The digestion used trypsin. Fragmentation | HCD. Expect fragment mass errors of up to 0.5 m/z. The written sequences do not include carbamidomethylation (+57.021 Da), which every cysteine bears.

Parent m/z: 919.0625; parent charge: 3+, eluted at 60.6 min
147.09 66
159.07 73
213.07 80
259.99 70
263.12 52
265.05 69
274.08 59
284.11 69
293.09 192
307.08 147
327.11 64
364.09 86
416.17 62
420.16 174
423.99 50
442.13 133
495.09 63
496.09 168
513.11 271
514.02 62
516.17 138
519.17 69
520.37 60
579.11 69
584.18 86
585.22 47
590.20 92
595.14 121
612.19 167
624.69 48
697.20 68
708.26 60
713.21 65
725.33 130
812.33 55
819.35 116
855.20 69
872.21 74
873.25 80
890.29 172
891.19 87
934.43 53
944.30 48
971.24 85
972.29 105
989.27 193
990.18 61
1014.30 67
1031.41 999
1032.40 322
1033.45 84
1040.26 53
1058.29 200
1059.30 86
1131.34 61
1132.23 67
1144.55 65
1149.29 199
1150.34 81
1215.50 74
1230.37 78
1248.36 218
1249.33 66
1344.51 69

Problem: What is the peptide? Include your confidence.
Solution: TGEEEDNDVCVYEALPDNDAVLCK, 99%

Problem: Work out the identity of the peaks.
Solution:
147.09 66 y1
159.07 73 b2
213.07 80 none
259.99 70 none
263.12 52 none
265.05 69 none
274.08 59 none
284.11 69 none
293.09 192 none
307.08 147 y2
327.11 64 none
364.09 86 none
416.17 62 none
420.16 174 y3
423.99 50 none
442.13 133 none
495.09 63 none
496.09 168 none
513.11 271 none
514.02 62 none
516.17 138 y9++
519.17 69 y4
520.37 60 none
579.11 69 none
584.18 86 none
585.22 47 none
590.20 92 y5
595.14 121 none
612.19 167 none
624.69 48 none
697.20 68 b12-H2O++
708.26 60 none
713.21 65 none
725.33 130 none
812.33 55 none
819.35 116 y7
855.20 69 none
872.21 74 b8-H2O
873.25 80 b8-NH3
890.29 172 b8
891.19 87 b8 13C
934.43 53 y8
944.30 48 none
971.24 85 b9-H2O
972.29 105 b9-NH3
989.27 193 b9
990.18 61 b9 13C
1014.30 67 y9-NH3
1031.41 999 y9
1032.40 322 y9 13C
1033.45 84 none
1040.26 53 none
1058.29 200 none
1059.30 86 none
1131.34 61 b10-H2O
1132.23 67 b10-NH3
1144.55 65 y10
1149.29 199 b10
1150.34 81 b10 13C
1215.50 74 y11
1230.37 78 b11-H2O
1248.36 218 b11
1249.33 66 b11 13C
1344.51 69 y12

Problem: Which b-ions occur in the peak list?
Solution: b2, b8, b9, b10 and b11.

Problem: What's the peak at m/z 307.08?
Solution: Assignment for m/z 307.08: y2, i.e. the last 2 residues (CK), charge 1+.

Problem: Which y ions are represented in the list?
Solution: y1, y2, y3, y4, y5, y7, y8, y9, y10, y11 and y12.

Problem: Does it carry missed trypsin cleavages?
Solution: Missed cleavages: none.